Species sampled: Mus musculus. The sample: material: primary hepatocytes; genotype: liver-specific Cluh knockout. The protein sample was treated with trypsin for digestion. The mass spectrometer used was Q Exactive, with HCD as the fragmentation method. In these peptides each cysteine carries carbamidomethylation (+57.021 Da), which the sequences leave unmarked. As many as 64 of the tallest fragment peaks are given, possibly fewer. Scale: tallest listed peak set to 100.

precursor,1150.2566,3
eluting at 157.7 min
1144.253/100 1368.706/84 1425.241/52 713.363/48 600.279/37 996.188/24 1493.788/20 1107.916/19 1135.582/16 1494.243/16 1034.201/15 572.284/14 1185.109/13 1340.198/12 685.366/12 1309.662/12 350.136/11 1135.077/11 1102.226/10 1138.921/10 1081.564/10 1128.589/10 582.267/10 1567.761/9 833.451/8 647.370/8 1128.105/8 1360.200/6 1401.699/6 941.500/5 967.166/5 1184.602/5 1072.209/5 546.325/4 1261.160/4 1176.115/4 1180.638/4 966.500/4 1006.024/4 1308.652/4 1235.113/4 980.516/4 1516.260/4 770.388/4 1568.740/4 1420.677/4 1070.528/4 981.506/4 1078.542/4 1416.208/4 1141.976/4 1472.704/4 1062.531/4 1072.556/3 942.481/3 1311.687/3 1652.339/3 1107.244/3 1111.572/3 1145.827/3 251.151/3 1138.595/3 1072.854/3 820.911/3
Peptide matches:
  EGYLHIGGTTQQAQRLKEEEVTFWTQSLAK - 0.99
PTMs: none | Chemical formula: C153H238N42O49 | Calculated mass: 3447.7423 Da | Matched intensity: 75% | From protein: Carboxylesterase 1F (Ces1f, Q91WU0) | Residues: 522-551
Peak labels: 251.151 internal LH | 350.136 b3 | 546.325 y5 | 572.284 a5 | 582.267 b5-H2O | 600.279 b5 | 647.370 y6 | 685.366 a6 | 713.363 b6 | 770.388 b7 | 820.911 b15²⁺ | 833.451 y7 | 941.500 b17²⁺ | 980.516 y8 | 1006.024 b18²⁺ | 1070.528 b19²⁺ | 1081.564 y9 | 1107.244 y29³⁺ | 1135.077 b20²⁺ | 1135.582 b20²⁺ iso1 | 1144.253 parent-H2O³⁺ | 1180.638 y10 | 1184.602 b21²⁺ | 1185.109 b21²⁺ iso1 | 1235.113 b22²⁺ | 1261.160 y21²⁺ | 1308.652 b23²⁺ | 1309.662 y11 | 1311.687 y22²⁺ | 1340.198 y23²⁺ | 1360.200 y24-NH3²⁺ | 1368.706 y24²⁺ | 1401.699 b24²⁺ | 1425.241 y25²⁺ | 1493.788 y26²⁺ | 1516.260 b26²⁺ | 1567.761 y13